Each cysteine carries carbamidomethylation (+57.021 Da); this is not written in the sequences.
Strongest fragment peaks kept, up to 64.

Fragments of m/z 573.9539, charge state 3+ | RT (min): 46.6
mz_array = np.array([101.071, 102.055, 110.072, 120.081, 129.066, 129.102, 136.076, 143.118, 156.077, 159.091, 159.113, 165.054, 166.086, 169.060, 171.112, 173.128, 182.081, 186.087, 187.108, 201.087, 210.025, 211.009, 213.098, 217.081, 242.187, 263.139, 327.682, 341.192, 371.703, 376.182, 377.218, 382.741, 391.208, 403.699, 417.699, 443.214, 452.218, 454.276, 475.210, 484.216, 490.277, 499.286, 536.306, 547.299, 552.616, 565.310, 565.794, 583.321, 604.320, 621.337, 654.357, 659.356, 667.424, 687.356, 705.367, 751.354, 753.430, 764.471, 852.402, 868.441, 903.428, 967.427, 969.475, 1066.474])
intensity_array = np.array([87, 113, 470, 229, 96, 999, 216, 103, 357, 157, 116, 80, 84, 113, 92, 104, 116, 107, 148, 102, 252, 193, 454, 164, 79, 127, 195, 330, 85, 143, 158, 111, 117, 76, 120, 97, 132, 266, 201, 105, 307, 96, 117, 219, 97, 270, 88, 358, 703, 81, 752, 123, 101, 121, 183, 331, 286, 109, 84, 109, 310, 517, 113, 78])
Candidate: RFSVGGM[+15.9949]TDVAEIKGH
Confidence in the match: confident
Modified residues: oxidation on M7
Calculated mass: 1718.8410 Da
Precursor error: -0.7 ppm
Intensity explained: 65%
Bonds covered: 13 of 15
Source protein: Lon protease homolog, mitochondrial (LONP1, P36776)
Location: 546-561
Measured neutral mass: 1718.840 Da
Cleavage: one end was not made by the enzyme
Order not shown by the fragments: R1-S3
Peak labels: 156.077 is y1; 213.098 is y2; 341.192 is y3; 454.276 is y4; 583.321 is y5; 654.357 is y6; 327.682 is y6²⁺; 753.430 is y7; 377.218 is y7²⁺; 391.208 is b3; 490.277 is b4; 547.299 is b5; 604.320 is b6; 751.354 is b7; 376.182 is b7²⁺; 852.402 is b8; 967.427 is b9; 484.216 is b9²⁺; 565.310 is y5-H2O; 687.356 is b7-CH4SO; 417.699 is b8-H2O²⁺; 903.428 is b9-CH4SO; 475.210 is b9-H2O²⁺; 143.118 is int VA-CO; 159.113 is int SV-CO; 171.112 is int VA; 187.108 is int SV; 201.087 is int AE; 217.081 is int TD; 242.187 is int IK; 102.055 is immonium E; 110.072 is immonium H; 120.081 is immonium F

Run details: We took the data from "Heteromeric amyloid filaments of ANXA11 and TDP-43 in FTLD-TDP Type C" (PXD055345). The sample was taken from Homo sapiens. Sarkosyl-insoluble filaments, HFIP disassembly, urea, reduction/alkylation, chymotrypsin digestion, STAGE-tip fractionation (5-60% MeCN), nanoLC C18, Q Exactive Plus, DDA top15. The sample: material: prefrontal cortex, sarkosyl-insoluble filament extract; clinical group: FTLD-TDP type C; extract: sarkosyl-insoluble, chymotrypsin digest; fraction: 4. The digesting enzyme was chymotrypsin. Setup: Q Exactive Plus, HCD.